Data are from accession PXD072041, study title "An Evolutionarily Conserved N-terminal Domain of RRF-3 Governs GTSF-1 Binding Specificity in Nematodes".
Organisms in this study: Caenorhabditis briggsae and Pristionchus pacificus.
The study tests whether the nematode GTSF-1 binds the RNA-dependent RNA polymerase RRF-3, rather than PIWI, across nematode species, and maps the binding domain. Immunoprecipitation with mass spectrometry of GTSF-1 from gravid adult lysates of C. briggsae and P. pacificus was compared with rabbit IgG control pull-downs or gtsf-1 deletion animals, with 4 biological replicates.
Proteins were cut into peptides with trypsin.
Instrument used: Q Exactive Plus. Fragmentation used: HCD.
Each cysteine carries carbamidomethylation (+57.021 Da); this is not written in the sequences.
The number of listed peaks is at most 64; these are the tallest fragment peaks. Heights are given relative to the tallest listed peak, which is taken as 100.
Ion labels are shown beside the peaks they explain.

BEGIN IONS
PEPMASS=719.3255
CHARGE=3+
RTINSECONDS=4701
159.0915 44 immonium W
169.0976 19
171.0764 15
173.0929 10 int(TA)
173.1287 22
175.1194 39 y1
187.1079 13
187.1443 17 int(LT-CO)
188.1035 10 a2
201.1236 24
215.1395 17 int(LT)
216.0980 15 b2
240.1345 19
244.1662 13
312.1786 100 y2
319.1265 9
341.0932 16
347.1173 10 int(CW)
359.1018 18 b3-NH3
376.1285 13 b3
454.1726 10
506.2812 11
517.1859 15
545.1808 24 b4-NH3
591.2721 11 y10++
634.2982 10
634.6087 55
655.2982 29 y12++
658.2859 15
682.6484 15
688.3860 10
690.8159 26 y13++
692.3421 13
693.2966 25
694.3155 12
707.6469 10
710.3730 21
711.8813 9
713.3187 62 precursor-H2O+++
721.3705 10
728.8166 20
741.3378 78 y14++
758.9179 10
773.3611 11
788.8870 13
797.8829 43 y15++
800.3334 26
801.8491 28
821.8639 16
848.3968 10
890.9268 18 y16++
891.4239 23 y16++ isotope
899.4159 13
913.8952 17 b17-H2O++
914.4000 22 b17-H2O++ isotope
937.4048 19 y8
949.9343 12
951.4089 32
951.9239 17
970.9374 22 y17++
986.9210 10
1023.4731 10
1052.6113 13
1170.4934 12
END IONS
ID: QSCWLTAGALMHGVCGDHR
How sure: confident, 99%
Mods: only the fixed ones | Chemical formula: C89H138N30O27S3 | Share of listed intensity explained: 52% | Cleavages seen: 10 of 18 | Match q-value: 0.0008 | Source protein: Uncharacterized protein (WBGene00103107, A0A454XRW9) | Protein positions: 499-517 | Organism: Pristionchus pacificus | Observed mass: 2154.955 Da | Residues whose order the peaks leave open: Q1-S2, G8-A9, L10-M11, H12-D17